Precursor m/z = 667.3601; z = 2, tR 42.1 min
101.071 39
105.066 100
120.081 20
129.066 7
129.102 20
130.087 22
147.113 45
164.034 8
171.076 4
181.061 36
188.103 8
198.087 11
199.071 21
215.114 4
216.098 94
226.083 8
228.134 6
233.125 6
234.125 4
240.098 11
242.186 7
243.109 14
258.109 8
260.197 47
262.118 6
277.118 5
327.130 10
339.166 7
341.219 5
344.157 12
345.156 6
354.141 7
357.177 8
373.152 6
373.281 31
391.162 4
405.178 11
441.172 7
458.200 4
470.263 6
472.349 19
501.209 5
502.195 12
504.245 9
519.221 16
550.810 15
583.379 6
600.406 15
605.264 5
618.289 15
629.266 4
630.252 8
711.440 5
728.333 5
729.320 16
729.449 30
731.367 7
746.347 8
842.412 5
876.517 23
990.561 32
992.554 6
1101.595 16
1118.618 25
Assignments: b2 (216.098) | y2 (260.197) | y1 (147.113) | Imm-Q (101.071) | y8 (990.561) | y3 (373.281) | y6 (729.449) | y9 (1118.618) | y7 (876.517) | y1-NH3 (130.087) | b2-NH3 (199.071) | y1-H2O (129.102) | Imm-F (120.081) | y4 (472.349) | y9-NH3 (1101.595) | int. QNFE (519.221) | y5 (600.406) | y9-H2O(2+) (550.810) | int. QN (243.109) | b3 (344.157) | int. EQ-H2O (240.098) | b2-H2O (198.087) | int. FEQ (405.178) | b3-NH3 (327.130) | int. FEQV (504.245) | int. EQV (357.177) | a2 (188.103) | int. EQ (258.109) | y2-H2O (242.186) | int. EQV-H2O (339.166) | b4-NH3 (441.172) | int. NFE-H2O (373.152) | y5-NH3 (583.379) | int. NF (262.118) | int. EQVI (470.263) | int. QV (228.134) | int. FE (277.118) | y6-H2O (711.440) | b5 (605.264) | int. QVI (341.219) | int. NFE (391.162) | b4 (458.200) | int. QN-CO (215.114) | int. NF-CO (234.125)
Best candidate: SQQNFEQVILK 0.99
PTMs: none
Molecular formula: C59H96N16O19
Error: +1.4 ppm
Intensity explained: 72%
Precursor neutral mass: 1332.706 Da
Order taken from the database: S1-Q2

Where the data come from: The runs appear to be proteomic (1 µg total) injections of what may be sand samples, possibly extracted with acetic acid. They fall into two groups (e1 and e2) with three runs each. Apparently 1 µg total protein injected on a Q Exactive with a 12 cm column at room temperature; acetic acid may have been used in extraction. Proteins were digested with trypsin. Fragmentation method: HCD.